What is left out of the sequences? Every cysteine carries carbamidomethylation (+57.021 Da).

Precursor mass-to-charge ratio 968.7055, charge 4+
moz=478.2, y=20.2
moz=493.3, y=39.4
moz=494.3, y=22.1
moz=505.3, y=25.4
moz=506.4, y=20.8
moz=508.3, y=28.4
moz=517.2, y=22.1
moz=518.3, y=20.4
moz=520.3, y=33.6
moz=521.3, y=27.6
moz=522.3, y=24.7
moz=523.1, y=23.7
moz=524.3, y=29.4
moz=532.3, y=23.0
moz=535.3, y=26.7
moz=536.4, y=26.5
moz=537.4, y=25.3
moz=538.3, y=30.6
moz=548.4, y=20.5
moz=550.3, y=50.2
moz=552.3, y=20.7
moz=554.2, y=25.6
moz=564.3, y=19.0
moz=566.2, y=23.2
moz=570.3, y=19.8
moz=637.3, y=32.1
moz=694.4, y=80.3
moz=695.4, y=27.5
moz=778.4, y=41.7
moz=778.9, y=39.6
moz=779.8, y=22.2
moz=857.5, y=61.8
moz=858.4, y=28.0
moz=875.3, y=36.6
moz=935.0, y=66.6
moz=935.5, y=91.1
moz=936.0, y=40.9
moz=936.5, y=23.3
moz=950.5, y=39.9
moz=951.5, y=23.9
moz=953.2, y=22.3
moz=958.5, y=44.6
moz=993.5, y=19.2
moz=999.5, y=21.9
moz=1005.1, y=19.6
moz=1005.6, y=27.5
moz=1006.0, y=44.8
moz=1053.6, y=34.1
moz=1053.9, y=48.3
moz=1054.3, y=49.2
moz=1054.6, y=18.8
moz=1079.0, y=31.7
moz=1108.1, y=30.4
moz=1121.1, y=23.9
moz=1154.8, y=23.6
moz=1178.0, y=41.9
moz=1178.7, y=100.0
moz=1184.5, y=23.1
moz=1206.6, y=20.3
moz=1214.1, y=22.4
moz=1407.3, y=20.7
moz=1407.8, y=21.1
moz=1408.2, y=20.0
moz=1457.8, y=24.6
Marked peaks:
493.3,y5
550.3,y6 +G
637.3,y7 +S
694.4,y8 +G
857.5,y9 +Y
958.5,y10 +T
953.2,y20++
778.4,b12++
935.0,b15++ +PSE
1121.1,b19++
1214.1,b21++ +SV
1407.3,b25++
532.3,y6-H2O
1005.6,b8-H2O
695.4,y8 iso1
858.4,y9 iso1
Suggested sequence: VRPVYNFFECENPSEPFGASVTIDGVTYGSGTASSK with an M+2 precursor
How sure: fairly high
PTMs: only the fixed ones
Molecular formula: C171H253N43O58S
Calculated mass: 3868.7890 Da
Intensity explained: 30%
Bond coverage: 12 of 35
Source protein: Microprocessor complex subunit DGCR8 (DGCR8, Q8WYQ5)
Organism: Homo sapiens

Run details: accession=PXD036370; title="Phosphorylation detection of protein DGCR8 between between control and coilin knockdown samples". Sample origin: Homo sapiens. Experimental condition: material: DGCR8 protein gel band; genotype: control; extract: in-gel tryptic digest. Peptides were produced with trypsin as the protease. Run on Orbitrap Fusion, fragmented with CID. MS2 resolution: low (0.5 m/z tolerance).